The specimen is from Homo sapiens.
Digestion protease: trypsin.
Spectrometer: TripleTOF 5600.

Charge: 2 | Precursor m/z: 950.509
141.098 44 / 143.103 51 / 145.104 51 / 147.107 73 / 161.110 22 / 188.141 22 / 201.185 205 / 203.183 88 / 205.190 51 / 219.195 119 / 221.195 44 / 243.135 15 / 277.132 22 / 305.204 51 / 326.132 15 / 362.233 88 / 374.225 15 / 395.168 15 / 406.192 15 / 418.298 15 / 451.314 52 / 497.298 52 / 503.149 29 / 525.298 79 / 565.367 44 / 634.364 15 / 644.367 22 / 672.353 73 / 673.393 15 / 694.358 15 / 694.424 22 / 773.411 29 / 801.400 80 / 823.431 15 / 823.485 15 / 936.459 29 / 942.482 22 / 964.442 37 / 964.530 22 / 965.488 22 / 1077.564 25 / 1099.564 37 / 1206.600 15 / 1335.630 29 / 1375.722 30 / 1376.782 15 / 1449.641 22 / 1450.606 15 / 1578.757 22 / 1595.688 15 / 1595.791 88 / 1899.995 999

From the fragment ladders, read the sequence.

The 2+ precursor ion, m/z 950.509, has neutral mass 1899.003 Da.

We read the y series from the C-terminus, starting from water plus a proton (19.018):
y1 451.314: +432.296 = K(+304.21)
y2 565.367: +114.053 = N
y? 1375.722: +810.355 = an open gap
Last y ion to whole peptide (MH+): 524.29 = a gap that could be G + Y, after taking off the terminal +304.21

b ions in order from the N-terminus, measured from a proton (1.007):
b1 362.233: +361.226 = G with the terminal +304.21
b2 525.298: +163.065 = Y
b3 672.353: +147.055 = F
b4 801.400: +129.047 = E
b6 1077.564: +276.164 = a gap that could be L/I + Y
b7 1206.600: +129.036 = E
b8 1335.630: +129.030 = E
Step from the final b ion to the whole peptide (MH+ - H2O): 546.37 = an open gap

Reading, N- to C-terminus: (+304.21)-GYFE<276.164>EENK(+304.21) (unresolved stretches are given as masses).

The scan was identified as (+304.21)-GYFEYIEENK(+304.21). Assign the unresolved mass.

276.164: YI, 276.147 by calculation
The peptide's calculated mass is 1898.988 Da.

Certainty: 90%
Peak assignments:
  1899.995 parent
  362.233 b1
  801.400 b4
  525.298 b2
  672.353 b3
  451.314 y1
  497.298 a2
  565.367 y2
  1375.722 y8
  773.411 a4
  1335.630 b8
  1077.564 b6
  644.367 a3
  1206.600 b7
  823.431 y4